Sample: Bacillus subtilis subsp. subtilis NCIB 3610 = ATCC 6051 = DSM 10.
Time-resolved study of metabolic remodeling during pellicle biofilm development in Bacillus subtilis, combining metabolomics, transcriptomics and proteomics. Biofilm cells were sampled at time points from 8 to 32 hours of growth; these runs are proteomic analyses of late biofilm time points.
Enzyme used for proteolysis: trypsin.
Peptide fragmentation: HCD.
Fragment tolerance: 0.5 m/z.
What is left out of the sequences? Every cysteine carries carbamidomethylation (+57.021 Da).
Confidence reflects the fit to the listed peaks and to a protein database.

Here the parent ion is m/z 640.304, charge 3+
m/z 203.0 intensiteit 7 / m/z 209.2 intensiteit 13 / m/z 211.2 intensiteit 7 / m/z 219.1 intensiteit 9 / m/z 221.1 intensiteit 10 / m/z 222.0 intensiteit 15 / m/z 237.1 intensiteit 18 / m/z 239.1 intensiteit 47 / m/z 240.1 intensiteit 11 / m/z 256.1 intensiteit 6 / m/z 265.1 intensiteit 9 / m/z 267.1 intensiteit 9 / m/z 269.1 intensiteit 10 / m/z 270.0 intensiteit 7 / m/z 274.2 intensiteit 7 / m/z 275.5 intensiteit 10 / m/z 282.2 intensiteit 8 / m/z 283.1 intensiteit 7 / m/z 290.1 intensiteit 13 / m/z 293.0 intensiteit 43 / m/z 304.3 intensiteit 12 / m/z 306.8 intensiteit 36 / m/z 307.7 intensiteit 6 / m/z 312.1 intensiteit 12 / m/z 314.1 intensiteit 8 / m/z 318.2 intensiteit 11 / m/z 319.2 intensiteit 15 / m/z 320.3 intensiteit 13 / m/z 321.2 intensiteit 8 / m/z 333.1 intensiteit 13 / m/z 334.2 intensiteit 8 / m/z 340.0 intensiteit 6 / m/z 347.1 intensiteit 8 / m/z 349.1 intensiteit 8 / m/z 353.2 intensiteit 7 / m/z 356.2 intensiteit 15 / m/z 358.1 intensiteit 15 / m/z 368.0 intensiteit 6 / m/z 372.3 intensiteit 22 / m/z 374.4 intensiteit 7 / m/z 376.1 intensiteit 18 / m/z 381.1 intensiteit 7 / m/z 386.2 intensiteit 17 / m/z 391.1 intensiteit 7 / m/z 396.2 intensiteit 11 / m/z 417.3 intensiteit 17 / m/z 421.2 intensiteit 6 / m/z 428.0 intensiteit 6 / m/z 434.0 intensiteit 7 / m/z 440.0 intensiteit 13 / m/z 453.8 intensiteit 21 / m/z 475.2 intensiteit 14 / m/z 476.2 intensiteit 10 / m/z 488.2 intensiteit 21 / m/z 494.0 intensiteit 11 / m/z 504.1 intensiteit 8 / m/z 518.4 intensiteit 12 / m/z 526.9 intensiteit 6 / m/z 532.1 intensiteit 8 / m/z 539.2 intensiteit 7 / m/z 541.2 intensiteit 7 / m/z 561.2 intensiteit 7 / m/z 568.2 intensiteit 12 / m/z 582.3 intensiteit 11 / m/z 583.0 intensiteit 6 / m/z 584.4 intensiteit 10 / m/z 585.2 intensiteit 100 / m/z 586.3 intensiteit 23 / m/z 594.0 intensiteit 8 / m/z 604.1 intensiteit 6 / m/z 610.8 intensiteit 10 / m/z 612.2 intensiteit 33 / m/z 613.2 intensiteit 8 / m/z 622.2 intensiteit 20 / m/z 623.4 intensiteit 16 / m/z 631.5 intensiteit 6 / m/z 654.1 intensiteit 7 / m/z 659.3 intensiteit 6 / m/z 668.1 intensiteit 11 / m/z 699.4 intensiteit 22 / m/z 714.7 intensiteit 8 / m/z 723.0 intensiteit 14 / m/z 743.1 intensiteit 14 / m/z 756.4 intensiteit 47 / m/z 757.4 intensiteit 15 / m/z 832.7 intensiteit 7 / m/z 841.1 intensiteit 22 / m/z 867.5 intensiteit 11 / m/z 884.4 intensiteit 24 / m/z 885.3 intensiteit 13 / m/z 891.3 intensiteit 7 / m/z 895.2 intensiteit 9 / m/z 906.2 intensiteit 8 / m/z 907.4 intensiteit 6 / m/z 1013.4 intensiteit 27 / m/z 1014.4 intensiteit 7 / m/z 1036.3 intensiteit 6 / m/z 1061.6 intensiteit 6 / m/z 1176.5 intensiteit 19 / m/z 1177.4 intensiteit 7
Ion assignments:
ion	m/z
y3	417.3
y3^2+	209.2
y4	488.2
y5	585.2
y5^2+	293.0
y6	699.4
y7	756.4
y8	884.4
y9	1013.4
y10	1176.5
y12^2+	723.0
y14^2+	841.1
b2	239.1
b3	376.1
b4	475.2
b5	612.2
b5^2+	306.8
b6^2+	372.3
b7	906.2
b7^2+	453.8
b8^2+	518.4
b10^2+	610.8
y5-17	568.2
b2-18	221.1
b3-18	358.1
b9^2+ or b15^3+	582.3
y5 M+1	586.3
b5 M+1	613.2
y7 M+1	757.4
y8 M+1	885.3
y9 M+1	1014.4
y10 M+1	1177.4
Interpretation: THHVHMYEQGNPAIER
Posterior probability: 0.99
Calculated monoisotopic mass: 1917.8904 Da
Intensity explained: 53%
Bonds covered: 12 of 15
Measured neutral mass: 1917.890 Da
Stretches of unproven order: T1-H2, I14-R16